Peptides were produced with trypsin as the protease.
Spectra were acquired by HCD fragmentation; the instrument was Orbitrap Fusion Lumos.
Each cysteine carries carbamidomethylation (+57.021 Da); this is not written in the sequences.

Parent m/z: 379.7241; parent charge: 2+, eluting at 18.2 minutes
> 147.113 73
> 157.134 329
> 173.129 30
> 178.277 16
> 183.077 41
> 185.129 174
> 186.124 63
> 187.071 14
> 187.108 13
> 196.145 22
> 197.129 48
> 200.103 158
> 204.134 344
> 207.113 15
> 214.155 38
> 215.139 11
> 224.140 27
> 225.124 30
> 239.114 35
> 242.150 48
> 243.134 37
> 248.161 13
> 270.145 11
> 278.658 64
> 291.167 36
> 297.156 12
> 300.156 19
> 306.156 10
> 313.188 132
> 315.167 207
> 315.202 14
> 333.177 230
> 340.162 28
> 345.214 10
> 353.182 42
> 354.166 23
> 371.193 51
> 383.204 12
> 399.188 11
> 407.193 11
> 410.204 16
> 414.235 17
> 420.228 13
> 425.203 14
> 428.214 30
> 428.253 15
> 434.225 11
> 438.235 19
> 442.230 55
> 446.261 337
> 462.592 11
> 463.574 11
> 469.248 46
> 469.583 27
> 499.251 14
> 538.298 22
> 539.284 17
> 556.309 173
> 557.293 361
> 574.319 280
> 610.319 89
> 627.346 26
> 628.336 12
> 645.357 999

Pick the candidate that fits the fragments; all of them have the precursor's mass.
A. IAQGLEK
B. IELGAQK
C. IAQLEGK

Chosen: C (IAQLEGK). Matched fragment ions of the b and y series: 6 for A, 3 for B and 8 for C.

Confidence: 99%
Marked peaks:
y6	645.36
y5-NH3	557.29
y2	204.13
y4	446.26
a2	157.13
y5	574.32
y3	333.18
y3-H2O	315.17
b2	185.13
y5-H2O	556.31
internal-AQ	200.10
b3	313.19
y1	147.11
y5-H2O²⁺	278.66
y2-H2O	186.12
internal-AQLE	442.23
internal-QLE	371.19
internal-QL	242.15
internal-QLE-H2O	353.18
internal-QL-CO	214.16
internal-LE	243.13
internal-LE-H2O	225.12
internal-QLEG	428.21
y6-H2O	627.35
internal-LEG	300.16
y4-H2O	428.25
internal-EG	187.07
y2-NH3	187.11
y6-NH3	628.34
internal-LE-CO	215.14